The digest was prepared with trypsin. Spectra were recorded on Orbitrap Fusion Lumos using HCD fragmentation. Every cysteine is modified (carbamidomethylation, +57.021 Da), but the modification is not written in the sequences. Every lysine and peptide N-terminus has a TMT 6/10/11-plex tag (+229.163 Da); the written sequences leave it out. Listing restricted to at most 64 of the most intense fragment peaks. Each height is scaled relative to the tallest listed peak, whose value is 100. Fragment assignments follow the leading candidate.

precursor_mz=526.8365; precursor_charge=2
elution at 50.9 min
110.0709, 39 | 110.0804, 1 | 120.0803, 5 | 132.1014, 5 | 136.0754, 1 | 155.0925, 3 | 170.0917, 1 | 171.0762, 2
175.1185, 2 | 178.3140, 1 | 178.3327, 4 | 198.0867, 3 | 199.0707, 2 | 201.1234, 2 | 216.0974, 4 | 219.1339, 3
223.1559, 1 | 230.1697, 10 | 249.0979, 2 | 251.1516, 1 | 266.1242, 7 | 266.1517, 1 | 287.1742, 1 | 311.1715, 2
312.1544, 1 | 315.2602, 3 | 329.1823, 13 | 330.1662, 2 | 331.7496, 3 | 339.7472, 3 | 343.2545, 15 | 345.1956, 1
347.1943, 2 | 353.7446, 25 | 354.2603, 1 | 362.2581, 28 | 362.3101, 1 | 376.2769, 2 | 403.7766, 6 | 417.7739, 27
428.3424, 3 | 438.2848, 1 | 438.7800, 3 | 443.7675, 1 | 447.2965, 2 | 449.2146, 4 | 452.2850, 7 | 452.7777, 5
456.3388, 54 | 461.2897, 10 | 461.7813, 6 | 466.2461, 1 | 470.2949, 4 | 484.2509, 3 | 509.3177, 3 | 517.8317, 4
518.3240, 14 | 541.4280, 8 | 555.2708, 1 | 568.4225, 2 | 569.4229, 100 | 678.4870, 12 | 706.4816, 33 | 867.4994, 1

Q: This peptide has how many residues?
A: The peptide is 7 residues long.

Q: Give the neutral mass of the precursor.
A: In daltons, 1051.658, from (m/z − 1.00728) × 2.

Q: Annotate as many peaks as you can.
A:
110.0709  Imm-H
132.1014  y1
198.0867  internal QS-H2O
201.1234  y2-H2O
216.0974  internal QS
219.1339  y2
223.1559  internal IH-CO
230.1697  tag ion
251.1516  internal IH
266.1242  internal HQ
315.2602  a1
329.1823  y3-H2O
330.1662  y3-NH3
343.2545  b1
347.1943  y3
353.7446  b4^2
417.7739  b5^2
428.3424  a2
452.2850  b6-H2O^2
452.7777  b6-NH3^2
456.3388  b2
461.2897  b6^2
466.2461  y4-H2O
484.2509  y4
517.8317  prec-H2O^2
518.3240  prec-NH3^2
541.4280  a3
569.4229  b3
678.4870  a4
706.4816  b4

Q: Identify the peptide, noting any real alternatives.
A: LLIHQSL, 98%

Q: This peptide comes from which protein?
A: Heterogeneous nuclear ribonucleoprotein K (HNRNPK, P61978), residues 149 to 155.